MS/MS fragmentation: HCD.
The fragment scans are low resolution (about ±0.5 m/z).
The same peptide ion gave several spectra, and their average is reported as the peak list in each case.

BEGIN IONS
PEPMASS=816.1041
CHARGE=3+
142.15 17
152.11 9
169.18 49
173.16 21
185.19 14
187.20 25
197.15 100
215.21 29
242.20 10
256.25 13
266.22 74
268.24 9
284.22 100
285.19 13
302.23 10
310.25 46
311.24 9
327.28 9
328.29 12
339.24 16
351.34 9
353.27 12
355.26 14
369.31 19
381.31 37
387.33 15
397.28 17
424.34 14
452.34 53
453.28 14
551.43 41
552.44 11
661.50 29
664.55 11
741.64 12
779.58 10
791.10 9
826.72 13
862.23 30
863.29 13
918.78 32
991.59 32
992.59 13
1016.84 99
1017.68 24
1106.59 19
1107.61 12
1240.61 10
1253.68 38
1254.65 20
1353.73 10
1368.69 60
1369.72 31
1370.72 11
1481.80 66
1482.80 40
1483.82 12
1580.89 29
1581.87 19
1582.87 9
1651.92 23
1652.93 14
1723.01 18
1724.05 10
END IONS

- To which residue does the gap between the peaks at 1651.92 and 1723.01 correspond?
  Observed 71.09, residue mass 71.04, matched to alanine (A).

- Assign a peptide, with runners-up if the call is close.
  LTSIPVIAAVIDFDNTDTAWRK - firm, 99%

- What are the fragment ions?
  [(661.50, "y(5)"), (991.59, "y(8)"), (1106.59, "y(9)"), (1253.68, "y(10)"), (1368.69, "y(11)"), (1481.80, "y(12)"), (741.64, "y(12)++"), (1580.89, "y(13)"), (791.10, "y(13)++"), (1651.92, "y(14)"), (826.72, "y(14)++"), (551.43, "y(14)+++"), (1723.01, "y(15)"), (862.23, "y(15)++"), (918.78, "y(16)++"), (1016.84, "y(18)++"), (215.21, "b(2)"), (302.23, "b(3)"), (197.15, "b(2)-H2O"), (284.22, "b(3)-H2O"), (397.28, "b(4)-H2O"), (187.20, "a(2)"), (387.33, "a(4)"), (992.59, "y(8) iso1"), (1107.61, "y(9) iso1"), (1254.65, "y(10) iso1"), (1369.72, "y(11) iso1"), (1482.80, "y(12) iso1"), (1581.87, "y(13) iso1"), (1652.93, "y(14) iso1"), (1724.05, "y(15) iso1")]

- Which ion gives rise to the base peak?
  The m/z 197.15 peak is b(2)-H2O, meaning the first 2 residues (LT), charge 1+ after loss of water.

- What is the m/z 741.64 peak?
  m/z 741.64: y(12)++, the last 12 residues (IDFDNTDTAWRK), charge 2+.

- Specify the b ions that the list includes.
  b2 and b3.